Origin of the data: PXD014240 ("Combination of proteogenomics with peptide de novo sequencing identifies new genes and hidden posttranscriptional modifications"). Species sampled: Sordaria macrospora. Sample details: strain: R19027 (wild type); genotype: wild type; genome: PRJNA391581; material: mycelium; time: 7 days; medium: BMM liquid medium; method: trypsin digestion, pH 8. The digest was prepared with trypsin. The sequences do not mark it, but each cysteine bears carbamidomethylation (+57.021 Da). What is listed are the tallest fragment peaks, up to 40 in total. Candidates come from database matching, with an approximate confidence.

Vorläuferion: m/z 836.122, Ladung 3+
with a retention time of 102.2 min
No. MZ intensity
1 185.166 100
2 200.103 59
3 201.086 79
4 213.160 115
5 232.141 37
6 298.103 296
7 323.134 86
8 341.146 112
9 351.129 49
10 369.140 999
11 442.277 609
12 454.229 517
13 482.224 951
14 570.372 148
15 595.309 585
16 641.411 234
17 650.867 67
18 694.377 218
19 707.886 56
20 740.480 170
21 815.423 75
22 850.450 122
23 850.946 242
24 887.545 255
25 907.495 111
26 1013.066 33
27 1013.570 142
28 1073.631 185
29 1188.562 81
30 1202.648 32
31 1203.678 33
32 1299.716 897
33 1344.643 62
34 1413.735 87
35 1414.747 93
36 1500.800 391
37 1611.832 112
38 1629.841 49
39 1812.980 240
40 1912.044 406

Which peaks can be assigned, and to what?
232.141 = y2 | 442.277 = y4 | 570.372 = y5 | 641.411 = y6 | 740.480 = y7 | 887.545 = y8 | 1073.631 = y9 | 1299.716 = y11 | 1500.800 = y13 | 850.450 = y15²⁺ | 1812.980 = y16 | 1912.044 = y17 | 1013.066 = y18²⁺ | 298.103 = b3 | 369.140 = b4 | 482.224 = b5 | 595.309 = b6 | 694.377 = b7 | 1611.832 = y14-NH3 | 351.129 = b4-H2O | 341.146 = a4 | 454.229 = a5 | 185.166 = int IV-CO | 200.103 = int AQ | 201.086 = int EA | 213.160 = int IV | 850.946 = y15²⁺ iso1

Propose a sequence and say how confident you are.
(-17.03)-QGEAIIVIAQSNPEWFVAKPIGR (confidence 0.99)

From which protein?
Uncharacterized protein (SMACR_04720, A0A8S8ZJJ2), residues 217 to 239.

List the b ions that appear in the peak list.
b3, b4, b5, b6 and b7.